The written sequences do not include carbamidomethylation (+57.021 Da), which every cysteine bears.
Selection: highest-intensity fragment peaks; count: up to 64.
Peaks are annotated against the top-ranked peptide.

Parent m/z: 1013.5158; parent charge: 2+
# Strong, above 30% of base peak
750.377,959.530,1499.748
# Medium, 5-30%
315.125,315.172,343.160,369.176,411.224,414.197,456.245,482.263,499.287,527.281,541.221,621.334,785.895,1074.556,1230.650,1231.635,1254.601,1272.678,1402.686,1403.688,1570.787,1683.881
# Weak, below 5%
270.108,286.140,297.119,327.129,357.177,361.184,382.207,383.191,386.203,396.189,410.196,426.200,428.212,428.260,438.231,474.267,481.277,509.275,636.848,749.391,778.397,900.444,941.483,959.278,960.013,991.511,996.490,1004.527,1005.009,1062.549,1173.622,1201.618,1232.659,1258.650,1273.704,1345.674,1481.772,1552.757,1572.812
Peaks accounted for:
mz,ion
1499.75,y14
959.53,y8
750.38,y14²⁺
527.28,b6
1570.79,y15
343.16,b4
499.29,a6
456.25,b5
1230.65,y11
785.90,y15²⁺
1074.56,y9
541.22,int(PGDGVD)
369.18,int(GVDP)
1683.88,y16
621.33,y5
1403.69,y13 iso1
1402.69,y13
509.28,b6-H2O
286.14,int(GEV)
361.18,y3
1345.67,y12
270.11,int(PGD)
474.27,y4
1005.01,prec-NH3²⁺
426.20,int(PGDGV)
749.39,y6
327.13,int(PGDG)
1552.76,b16
438.23,b5-H2O
1173.62,y10
First choice: GGEVLAPGDGVDPLQFIDAR (0.99)
Precursor mass error: +0.2 ppm
Matched intensity: 74%
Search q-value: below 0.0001
Order taken from the database: G1-V4, P13-L14, D18-R20

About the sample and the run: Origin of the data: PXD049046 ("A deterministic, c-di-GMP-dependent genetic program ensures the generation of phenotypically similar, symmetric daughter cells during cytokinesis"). Sample organism: Myxococcus xanthus. Experimental condition: material: cells; treatment: biotin 100 µM and cephalexin 35 µg/ml; time: 4 h; medium: 1% CTT liquid medium; extract: streptavidin enrichment of biotinylated proteins, on-bead tryptic digest. Protease for the digest: trypsin. For these measurements the instrument was Orbitrap Exploris 480 and fragmentation was done by HCD.